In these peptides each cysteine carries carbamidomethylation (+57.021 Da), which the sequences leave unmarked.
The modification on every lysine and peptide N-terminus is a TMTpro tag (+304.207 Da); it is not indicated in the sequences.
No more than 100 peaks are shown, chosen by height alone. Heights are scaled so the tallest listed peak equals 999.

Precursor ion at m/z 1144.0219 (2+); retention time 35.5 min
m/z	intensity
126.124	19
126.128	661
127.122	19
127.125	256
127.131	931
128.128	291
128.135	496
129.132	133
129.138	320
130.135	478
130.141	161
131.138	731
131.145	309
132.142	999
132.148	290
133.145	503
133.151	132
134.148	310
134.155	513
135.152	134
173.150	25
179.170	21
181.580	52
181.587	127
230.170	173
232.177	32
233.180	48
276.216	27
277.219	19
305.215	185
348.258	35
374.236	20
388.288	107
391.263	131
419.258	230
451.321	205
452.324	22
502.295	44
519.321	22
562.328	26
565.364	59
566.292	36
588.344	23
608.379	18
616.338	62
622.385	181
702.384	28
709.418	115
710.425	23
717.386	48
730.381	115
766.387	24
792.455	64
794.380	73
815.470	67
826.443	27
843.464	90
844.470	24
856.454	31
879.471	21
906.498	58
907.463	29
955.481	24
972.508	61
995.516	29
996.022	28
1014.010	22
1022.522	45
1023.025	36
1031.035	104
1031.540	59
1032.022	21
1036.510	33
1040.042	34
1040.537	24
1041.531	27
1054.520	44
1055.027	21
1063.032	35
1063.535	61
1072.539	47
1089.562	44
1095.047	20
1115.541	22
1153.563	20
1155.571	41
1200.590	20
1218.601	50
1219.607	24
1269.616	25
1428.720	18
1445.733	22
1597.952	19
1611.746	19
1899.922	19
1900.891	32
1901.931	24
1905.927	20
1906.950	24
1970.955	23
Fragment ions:
mz,ion
451.32,y1
565.36,y2
622.39,y3
709.42,y4
856.45,y5
419.26,b1
566.29,b2
794.38,b4
907.46,b5
1036.51,b6
792.46,y5-CH4SO
906.50,y6-CH4SO
1153.56,y8-H3PO4
502.30,b2-CH4SO
616.34,b3-CH4SO
730.38,b4-CH4SO
843.46,b5-CH4SO
972.51,b6-CH4SO
391.26,a1
766.39,a4
879.47,a5
305.22,cleaved tag
126.12,reporter ion
126.13,reporter ion
127.12,reporter ion
127.13,reporter ion
127.13,reporter ion
128.13,reporter ion
128.14,reporter ion
129.13,reporter ion
129.14,reporter ion
130.14,reporter ion
130.14,reporter ion
131.14,reporter ion
131.15,reporter ion
132.14,reporter ion
132.15,reporter ion
133.15,reporter ion
133.15,reporter ion
134.15,reporter ion
134.16,reporter ion
135.15,reporter ion
452.32,y1 iso1
710.43,y4 iso1
844.47,b5-CH4SO iso1
Candidate sequences:
* NM[Oxidation]NNLES[Phospho]NNM[Oxidation]SGNK [firm]
Modifications: oxidation on M2, phosphorylation on S7 and oxidation on M10
Chemical formula: C75[13C]14H150N23[15N]4O36PS2
Calculated monoisotopic mass: 2286.0267 Da
Error: +1.1 ppm
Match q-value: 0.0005
From protein: RNA-binding protein, putative (PF3D7_1110400, Q8IIQ7)
Location: 614-627
Taxon: Plasmodium falciparum
Precursor neutral mass: 2286.029 Da
Order not shown by the fragments: S7-N9

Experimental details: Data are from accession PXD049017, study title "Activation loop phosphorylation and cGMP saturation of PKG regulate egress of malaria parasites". The analysed material came from Plasmodium falciparum 3D7. The sample: strain: 3D7; material: schizonts; treatment: compound 2 for 2 h then washout for 15 min; extract: phosphopeptides (SMOAC TiO2 and Fe-NTA), high pH reversed-phase fraction; tmt mix: PKG-GFP control, pkg T695A and pkg T695E lines (rapamycin treated), 3 biological x 2 technical replicates; fraction: 4. Enzyme used for proteolysis: trypsin. Spectra were recorded on Orbitrap Eclipse using HCD fragmentation.